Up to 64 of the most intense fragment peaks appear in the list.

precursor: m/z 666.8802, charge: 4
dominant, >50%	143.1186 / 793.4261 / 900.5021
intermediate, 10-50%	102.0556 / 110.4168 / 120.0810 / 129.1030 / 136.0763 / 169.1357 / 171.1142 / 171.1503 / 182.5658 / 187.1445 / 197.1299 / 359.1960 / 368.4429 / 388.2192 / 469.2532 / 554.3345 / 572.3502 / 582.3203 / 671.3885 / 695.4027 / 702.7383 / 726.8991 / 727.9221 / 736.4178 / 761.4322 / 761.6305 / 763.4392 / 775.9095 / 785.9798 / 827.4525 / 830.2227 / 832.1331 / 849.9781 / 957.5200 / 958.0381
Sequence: GLPVNTGILTLDEAEAELKKLAPSGK (probable)
Modified residues: none; Formula: C118H202N30O39; Precursor error: +6.4 ppm; Explained intensity: 54%; Bonds covered: 8 of 25; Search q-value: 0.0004; Residues whose order the peaks leave open: G1-L2, P3-T6, G7-L9, D12-E13, A14-K20, L21-A22, P23-K26
Assignments: Imm-E = 102.0556, y1-H2O = 129.1030, a2 = 143.1186, int. PV-CO = 169.1357, b2 = 171.1142, int. PV = 197.1299, y4 = 388.2192, y6-H2O = 554.3345, y6 = 572.3502, b6 = 582.3203, y13^2 = 671.3885, y14-H2O^2 = 726.8991, y15^2 = 793.4261, y24^3 = 832.1331, y16^2 = 849.9781, y17^2 = 900.5021

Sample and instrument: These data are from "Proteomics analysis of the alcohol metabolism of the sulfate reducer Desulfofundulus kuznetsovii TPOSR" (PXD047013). Source organism: Desulfofundulus sp. TPOSR. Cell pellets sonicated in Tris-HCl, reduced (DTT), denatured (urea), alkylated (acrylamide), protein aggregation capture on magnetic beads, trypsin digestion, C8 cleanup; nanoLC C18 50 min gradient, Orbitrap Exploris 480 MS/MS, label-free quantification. Recorded for this sample: strain: TPOSR (DSM 110707); genome: GCF_011393055.1; material: cells; treatment: lactate (20 mM) as electron donor; time: mid-exponential phase. Proteins were cut into peptides with trypsin. Instrument used: Orbitrap Exploris 480. Fragmentation used: HCD.